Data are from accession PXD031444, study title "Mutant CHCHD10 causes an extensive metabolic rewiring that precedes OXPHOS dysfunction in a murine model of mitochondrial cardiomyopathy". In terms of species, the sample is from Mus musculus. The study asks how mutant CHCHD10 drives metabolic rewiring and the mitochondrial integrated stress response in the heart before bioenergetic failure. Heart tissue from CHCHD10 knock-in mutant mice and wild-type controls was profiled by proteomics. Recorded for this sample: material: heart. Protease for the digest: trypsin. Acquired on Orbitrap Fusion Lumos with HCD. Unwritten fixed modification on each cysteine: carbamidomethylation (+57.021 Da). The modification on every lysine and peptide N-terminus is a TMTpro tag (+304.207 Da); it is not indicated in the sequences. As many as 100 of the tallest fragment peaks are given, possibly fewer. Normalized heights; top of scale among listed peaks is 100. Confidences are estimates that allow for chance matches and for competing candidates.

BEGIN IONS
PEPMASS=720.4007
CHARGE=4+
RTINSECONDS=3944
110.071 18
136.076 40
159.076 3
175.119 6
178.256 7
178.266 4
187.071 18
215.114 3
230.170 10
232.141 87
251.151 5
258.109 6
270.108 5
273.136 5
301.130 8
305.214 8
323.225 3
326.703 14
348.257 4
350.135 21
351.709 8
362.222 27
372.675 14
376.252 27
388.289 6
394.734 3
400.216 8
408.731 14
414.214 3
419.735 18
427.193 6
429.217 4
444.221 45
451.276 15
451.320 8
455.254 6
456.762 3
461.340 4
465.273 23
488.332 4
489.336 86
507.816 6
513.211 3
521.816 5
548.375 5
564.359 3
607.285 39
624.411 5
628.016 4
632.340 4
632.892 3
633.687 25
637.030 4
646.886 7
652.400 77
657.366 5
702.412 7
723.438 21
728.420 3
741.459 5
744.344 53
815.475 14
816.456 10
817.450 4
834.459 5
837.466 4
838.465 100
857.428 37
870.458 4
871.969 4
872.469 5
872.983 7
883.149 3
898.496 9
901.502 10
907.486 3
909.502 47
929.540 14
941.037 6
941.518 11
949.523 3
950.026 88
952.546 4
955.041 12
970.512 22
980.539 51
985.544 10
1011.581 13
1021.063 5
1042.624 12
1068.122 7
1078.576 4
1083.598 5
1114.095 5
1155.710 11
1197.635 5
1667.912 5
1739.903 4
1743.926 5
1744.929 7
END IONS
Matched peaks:
110.071	immonium H
136.076	immonium Y
159.076	AD-CO internal
175.119	y1
187.071	AD internal
215.114	y2-NH3
232.141	y2
251.151	LH internal
258.109	ADA internal
270.108	PGD internal
273.136	HY-CO internal
301.130	HY internal
305.214	intact tag
348.257	a1
350.135	YAD internal
372.675	y6^2
376.252	b1
414.214	LHY internal
427.193	y4-NH3
429.217	y7^2
444.221	y4
461.340	a2
489.336	b2
513.211	HYPD internal
607.285	y5
624.411	a3
633.687	y14^3
652.400	b3
657.366	y15^3
702.412	PGDK internal
723.438	b4
744.344	y6
815.475	y11^2
816.456	PGDKN internal
838.465	b5
857.428	y7
872.983	y12^2
883.149	b19^3
898.496	b12^2
901.502	y13^2
909.502	b6
929.540	PGDKNL internal
941.518	y14-NH3^2
950.026	y14^2
952.546	a7
955.041	b13^2
970.512	y8
980.539	b7
985.544	y15^2
1011.581	b14^2
1021.063	y16^2
1068.122	b15^2
1078.576	y17^2
1083.598	y9
1114.095	y18^2
1197.635	y10
Leading candidate: ALYADAAPGDKNLLLHYPDGR
P(correct): 0.99
Chemical formula: C118[13C]14H206N30[15N]4O37
Theoretical neutral mass: 2877.5634 Da
Mass error: +3.6 ppm
Matched intensity: 79%
Bonds covered: 19 of 20
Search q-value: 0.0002
Protein: Isoform 2 of Sarcalumenin (Srl, Q7TQ48-1)
Residues: 54-74
Precursor neutral mass: 2877.574 Da
Order taken from the database: P18-D19